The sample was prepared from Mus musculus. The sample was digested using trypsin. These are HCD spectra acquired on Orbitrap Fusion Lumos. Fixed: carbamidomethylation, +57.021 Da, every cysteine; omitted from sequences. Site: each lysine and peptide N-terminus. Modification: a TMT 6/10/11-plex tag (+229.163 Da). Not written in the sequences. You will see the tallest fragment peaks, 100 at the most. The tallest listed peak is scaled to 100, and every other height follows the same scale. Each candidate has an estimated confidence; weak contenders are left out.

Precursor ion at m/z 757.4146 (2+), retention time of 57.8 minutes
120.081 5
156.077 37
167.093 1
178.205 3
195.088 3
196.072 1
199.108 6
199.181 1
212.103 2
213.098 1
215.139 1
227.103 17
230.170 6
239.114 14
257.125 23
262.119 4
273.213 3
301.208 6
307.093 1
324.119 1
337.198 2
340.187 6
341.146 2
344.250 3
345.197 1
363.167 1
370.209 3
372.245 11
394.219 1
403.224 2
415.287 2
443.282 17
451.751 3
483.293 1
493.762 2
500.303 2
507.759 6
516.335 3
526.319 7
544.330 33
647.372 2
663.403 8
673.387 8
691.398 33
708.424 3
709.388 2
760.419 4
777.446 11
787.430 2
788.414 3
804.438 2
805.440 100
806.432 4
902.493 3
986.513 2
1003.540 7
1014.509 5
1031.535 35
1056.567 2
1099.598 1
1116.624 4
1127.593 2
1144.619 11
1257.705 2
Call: AAATFNPELITH - 99%
Modified residues: only the fixed ones; Elemental formula: C66[13C]4H109N16[15N]O20; Monoisotopic mass: 1512.8139 Da; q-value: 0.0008; Neutral mass: 1512.815 Da; Specificity: one end was not made by the enzyme
Fragment matches:
805.440 → b6
156.077 → y1
1031.535 → b8
544.330 → b4
691.398 → b5
257.125 → y2
227.103 → internal-PE
443.282 → b3
239.114 → y2-H2O
1144.619 → b9
777.446 → a6
372.245 → b2
663.403 → a5
673.387 → b5-H2O
1003.540 → a8
526.319 → b4-H2O
230.170 → cleaved tag
340.187 → internal-PEL
301.208 → b1
199.108 → internal-PE-CO
1014.509 → b8-NH3
120.081 → imm(F)
1116.624 → a9
262.119 → internal-FN
902.493 → b7
516.335 → a4
370.209 → y3
273.213 → a1
344.250 → a2
788.414 → b6-NH3
1257.705 → b10
415.287 → a3
1127.593 → b9-NH3
787.430 → b6-H2O
341.146 → internal-NPE
709.388 → y6
212.103 → internal-NP
363.167 → internal-TFN
483.293 → y4
215.139 → internal-IT